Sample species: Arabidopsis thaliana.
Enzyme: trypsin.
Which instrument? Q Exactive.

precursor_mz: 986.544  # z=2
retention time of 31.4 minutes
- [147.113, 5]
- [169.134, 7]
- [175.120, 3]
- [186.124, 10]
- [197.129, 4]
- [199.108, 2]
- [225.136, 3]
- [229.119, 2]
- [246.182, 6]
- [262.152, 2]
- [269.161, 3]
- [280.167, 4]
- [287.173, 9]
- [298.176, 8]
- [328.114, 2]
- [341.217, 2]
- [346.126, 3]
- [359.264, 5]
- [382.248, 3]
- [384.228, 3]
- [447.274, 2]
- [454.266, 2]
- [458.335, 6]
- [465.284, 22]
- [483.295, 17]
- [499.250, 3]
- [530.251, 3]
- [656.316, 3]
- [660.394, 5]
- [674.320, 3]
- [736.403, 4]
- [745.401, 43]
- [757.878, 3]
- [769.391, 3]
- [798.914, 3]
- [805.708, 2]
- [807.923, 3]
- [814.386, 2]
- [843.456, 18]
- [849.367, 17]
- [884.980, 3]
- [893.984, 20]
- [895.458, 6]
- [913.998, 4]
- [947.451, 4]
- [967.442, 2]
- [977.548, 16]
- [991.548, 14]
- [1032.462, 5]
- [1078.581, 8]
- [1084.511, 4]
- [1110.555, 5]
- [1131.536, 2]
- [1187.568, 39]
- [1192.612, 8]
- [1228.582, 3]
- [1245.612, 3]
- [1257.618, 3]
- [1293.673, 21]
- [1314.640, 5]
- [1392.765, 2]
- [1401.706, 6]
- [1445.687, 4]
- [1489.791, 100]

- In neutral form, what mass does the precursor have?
  Evaluating 2 × (m/z − 1.00728) gives 1971.073 Da.

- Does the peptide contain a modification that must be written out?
  The answer is no.

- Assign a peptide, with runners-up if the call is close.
  GKTPVPVTNSPYASDVLVK
How sure: 0.99

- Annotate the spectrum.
  147.113 is y1, 169.134 is internal PV-CO, 186.124 is b2, 197.129 is internal PV, 199.108 is internal TP, 246.182 is y2, 269.161 is b3-H2O, 280.167 is internal TPV-H2O, 287.173 is b3, 298.176 is internal TPV, 359.264 is y3, 384.228 is b4, 458.335 is y4, 465.284 is b5-H2O, 483.295 is b5, 499.250 is internal PVTNS, 660.394 is y6, 736.403 is y14-H2O(2+), 745.401 is y14(2+), 757.878 is b15(2+), 843.456 is y16(2+), 884.980 is y17-H2O(2+), 893.984 is y17(2+), 977.548 is p-H2O(2+), 991.548 is y9, 1078.581 is b11, 1192.612 is y11, 1293.673 is y12, 1489.791 is y14

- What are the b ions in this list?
  b2, b3, b4, b5, b11 and b15.

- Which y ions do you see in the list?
  y1, y2, y3, y4, y6, y9, y11, y12, y14, y16 and y17.

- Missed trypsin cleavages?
  Yes, 1; the enzyme did not cut after K2.